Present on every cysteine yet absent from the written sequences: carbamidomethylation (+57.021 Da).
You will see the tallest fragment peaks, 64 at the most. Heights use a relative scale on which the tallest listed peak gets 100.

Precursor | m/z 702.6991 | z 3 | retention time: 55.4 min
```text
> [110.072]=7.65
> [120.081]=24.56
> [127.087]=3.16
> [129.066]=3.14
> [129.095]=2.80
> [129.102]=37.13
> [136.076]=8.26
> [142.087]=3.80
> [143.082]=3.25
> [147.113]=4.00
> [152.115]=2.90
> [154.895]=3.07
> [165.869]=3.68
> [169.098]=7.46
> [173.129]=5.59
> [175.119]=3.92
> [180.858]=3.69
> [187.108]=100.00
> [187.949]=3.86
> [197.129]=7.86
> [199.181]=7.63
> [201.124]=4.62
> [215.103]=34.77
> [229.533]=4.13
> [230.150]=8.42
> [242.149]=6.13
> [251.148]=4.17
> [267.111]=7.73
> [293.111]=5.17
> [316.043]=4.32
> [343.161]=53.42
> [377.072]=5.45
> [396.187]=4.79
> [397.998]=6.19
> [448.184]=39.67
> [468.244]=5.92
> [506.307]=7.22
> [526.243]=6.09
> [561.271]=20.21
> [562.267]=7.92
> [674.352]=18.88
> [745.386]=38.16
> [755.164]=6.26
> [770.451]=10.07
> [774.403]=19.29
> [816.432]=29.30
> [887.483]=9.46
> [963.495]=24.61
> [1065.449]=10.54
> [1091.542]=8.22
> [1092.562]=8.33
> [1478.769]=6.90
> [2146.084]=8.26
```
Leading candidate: TKLSSQEIQQFAALLHEY (near certain)
PTMs: none
Calculated monoisotopic mass: 2105.0793 Da
Matched intensity: 38%
Cleavages seen: 10 of 17
Protein match: Cerebral cavernous malformations 2 protein (CCM2, Q9BSQ5)
Position in protein: 308-325
Neutral mass: 2105.075 Da
Residues the ladder does not order: T1-K2, L3-E7, H16-Y18
Assigned peaks:
  448.18 y3 +HEY
  561.27 y4 +L
  674.35 y5 +L
  745.39 y6 +A
  816.43 y7 +A
  963.50 y8 +F
  1091.54 y9 +Q
  230.15 b2 +TK
  774.40 b7
  887.48 b8 +I
  293.11 y2-H2O
  110.07 Imm-H
  120.08 Imm-F
  136.08 Imm-Y

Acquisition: Sample from Homo sapiens. Method used for fragmentation: HCD.